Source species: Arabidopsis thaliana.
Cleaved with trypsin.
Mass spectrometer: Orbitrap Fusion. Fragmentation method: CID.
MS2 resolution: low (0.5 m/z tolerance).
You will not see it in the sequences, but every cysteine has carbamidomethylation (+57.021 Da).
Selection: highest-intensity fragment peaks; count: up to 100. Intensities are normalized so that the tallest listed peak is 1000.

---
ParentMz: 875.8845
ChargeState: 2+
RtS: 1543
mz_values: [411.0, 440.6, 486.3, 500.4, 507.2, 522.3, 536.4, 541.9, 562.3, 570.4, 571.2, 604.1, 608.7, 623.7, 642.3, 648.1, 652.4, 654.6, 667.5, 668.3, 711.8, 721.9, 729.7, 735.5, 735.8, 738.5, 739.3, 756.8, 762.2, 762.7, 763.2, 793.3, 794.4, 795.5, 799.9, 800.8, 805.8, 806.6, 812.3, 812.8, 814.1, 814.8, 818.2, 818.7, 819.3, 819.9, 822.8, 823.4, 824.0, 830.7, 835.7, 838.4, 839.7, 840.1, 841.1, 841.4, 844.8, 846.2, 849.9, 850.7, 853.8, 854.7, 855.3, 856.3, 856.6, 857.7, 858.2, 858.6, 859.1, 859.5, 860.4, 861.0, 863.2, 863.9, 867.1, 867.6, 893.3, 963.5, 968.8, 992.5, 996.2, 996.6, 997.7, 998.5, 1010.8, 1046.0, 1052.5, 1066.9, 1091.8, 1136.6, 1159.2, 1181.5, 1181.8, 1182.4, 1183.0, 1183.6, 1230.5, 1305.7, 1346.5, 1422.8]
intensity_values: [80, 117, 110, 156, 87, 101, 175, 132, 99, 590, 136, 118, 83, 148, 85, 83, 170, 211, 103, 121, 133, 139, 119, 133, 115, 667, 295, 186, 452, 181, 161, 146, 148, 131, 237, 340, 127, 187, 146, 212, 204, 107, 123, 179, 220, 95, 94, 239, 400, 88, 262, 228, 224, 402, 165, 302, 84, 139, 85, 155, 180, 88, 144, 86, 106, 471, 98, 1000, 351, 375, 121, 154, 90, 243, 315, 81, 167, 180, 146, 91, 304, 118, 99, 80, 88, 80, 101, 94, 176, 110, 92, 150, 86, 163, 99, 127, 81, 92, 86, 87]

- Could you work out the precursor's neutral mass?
  (m/z − 1.00728) × 2 = 1749.754 Da.

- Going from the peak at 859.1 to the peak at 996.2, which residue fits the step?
  The distance between the peaks is 137.1, which fits the residue mass of histidine (H), 137.1.

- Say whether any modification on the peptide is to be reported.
  No, none.

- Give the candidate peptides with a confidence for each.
  1) FKGDGYSHCEPSGPGR, 99%

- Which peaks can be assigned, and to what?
  y6: 570.4
y8 +CE: 859.1
y9 +H: 996.2
y12^2 +GYS: 652.4
y14^2 +GD: 738.5
b6: 668.3
b9 +SHC: 1052.5
b10 +E: 1181.5
parent-H2O^2: 867.1

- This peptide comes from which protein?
  Vacuolar-sorting receptor 3 (VSR3, O80977), residues 457 to 472; it is shared, with other genes numbering 7.

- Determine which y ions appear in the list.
  y6, y8, y9, y12 and y14.

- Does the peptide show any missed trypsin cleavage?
  The chain stayed uncut after K2, which makes 1.